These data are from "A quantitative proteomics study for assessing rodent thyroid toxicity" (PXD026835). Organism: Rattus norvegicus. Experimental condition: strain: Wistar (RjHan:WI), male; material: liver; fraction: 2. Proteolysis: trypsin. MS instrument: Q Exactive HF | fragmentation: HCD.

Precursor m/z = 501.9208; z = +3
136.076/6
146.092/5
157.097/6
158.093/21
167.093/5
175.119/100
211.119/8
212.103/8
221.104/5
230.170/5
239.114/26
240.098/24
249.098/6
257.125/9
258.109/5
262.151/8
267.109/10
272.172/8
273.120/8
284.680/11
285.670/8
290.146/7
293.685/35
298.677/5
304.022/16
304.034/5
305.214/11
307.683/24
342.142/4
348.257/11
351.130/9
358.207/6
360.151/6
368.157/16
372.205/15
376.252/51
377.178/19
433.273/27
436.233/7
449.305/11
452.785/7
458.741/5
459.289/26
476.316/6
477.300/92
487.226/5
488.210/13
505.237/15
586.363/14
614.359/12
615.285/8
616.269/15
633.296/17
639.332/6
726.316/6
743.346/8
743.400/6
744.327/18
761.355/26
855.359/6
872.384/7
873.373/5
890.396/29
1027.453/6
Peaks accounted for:
- y1-NH3, 158.093
- y1, 175.119
- TH-CO internal, 211.119
- TH-H2O internal, 221.104
- TH internal, 239.114
- EQ-H2O internal, 240.098
- HE-H2O internal, 249.098
- QQ internal, 257.125
- EQ internal, 258.109
- HE internal, 267.109
- y2-NH3, 273.120
- y2, 290.146
- b3-H2O 2+, 298.677
- whole tag, 305.214
- b3 2+, 307.683
- a1, 348.257
- y3-NH3, 360.151
- THE internal, 368.157
- b4 2+, 372.205
- b1, 376.252
- y3, 377.178
- b5 2+, 436.233
- a2, 449.305
- b2-H2O, 459.289
- b2, 477.300
- y4-H2O, 487.226
- y4-NH3, 488.210
- y4, 505.237
- a3, 586.363
- b3, 614.359
- y5-H2O, 615.285
- y5-NH3, 616.269
- y5, 633.296
- y6-H2O, 743.346
- b4, 743.400
- y6-NH3, 744.327
- y6, 761.355
- y7-H2O, 872.384
- y7-NH3, 873.373
- y7, 890.396
- y8, 1027.453
Peptide call: [TMTpro]-ATHEQQQSDR (firm)
Molecular formula: C54[13C]7H99N19[15N]2O23
Matched intensity: 78%
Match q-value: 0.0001
Precursor neutral mass: 1502.741 Da
Order not fixed by the main ion series: none